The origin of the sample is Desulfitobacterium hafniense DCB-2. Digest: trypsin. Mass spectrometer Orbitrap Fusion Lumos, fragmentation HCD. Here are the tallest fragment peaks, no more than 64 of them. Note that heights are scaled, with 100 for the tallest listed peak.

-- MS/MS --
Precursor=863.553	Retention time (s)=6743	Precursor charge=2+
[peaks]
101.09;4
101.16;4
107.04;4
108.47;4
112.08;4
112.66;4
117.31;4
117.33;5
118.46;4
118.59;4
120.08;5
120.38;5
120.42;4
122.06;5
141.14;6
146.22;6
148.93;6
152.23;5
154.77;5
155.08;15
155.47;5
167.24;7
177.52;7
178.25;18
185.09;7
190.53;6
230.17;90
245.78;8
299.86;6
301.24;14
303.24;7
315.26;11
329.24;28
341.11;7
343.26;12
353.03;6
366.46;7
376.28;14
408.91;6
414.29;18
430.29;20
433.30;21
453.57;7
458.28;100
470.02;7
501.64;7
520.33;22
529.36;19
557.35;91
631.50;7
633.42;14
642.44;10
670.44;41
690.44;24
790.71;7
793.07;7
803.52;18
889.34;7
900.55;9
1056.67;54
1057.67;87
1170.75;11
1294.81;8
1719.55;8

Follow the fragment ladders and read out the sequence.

Given a precursor m/z of 863.553 and a charge of 2+, the neutral mass equals 1725.091 Da.

y fragments, read from the C-terminus, starting with one water and one proton (19.018):
y1 376.28: +357.26 = K(+229.16)
y2 433.30: +57.02 = G
y3 520.33: +87.03 = S
y4 633.42: +113.09 = L/I
y5 690.44: +57.02 = G
y6 803.52: +113.08 = L/I
y ion 1056.67: +253.15 = a mass that would fit P + R
Beyond the last y ion, up to the whole peptide (MH+): 669.43 = a gap (residues unknown)

b series, read from the N-terminus, beginning at a proton (1.007):
b1 329.24: +328.23 = V with the terminal +229.16
b2 458.28: +129.04 = E
b3 557.35: +99.07 = V
b4 670.44: +113.09 = L/I

Reading, N- to C-terminus: [TMT6plex]-VEVL{253.15}LGLSGK[TMT6plex] (unresolved stretches are given as masses). L is written for L/I.

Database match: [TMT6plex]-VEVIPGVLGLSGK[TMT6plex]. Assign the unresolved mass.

The gap of 253.15 is PGV, calculated 253.143.
Total: 1725.081 Da calculated, 1725.091 Da from the precursor.

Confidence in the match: 0.99
Explained peaks: 458.28 b2 | 557.35 b3 | 230.17 intact tag | 1056.67 y9 | 670.44 b4 | 329.24 b1 | 690.44 y5 | 520.33 y3 | 433.30 y2 | 430.29 a2 | 529.36 a3 | 803.52 y6 | 155.08 int(PG) | 633.42 y4 | 376.28 y1 | 301.24 a1 | 642.44 a4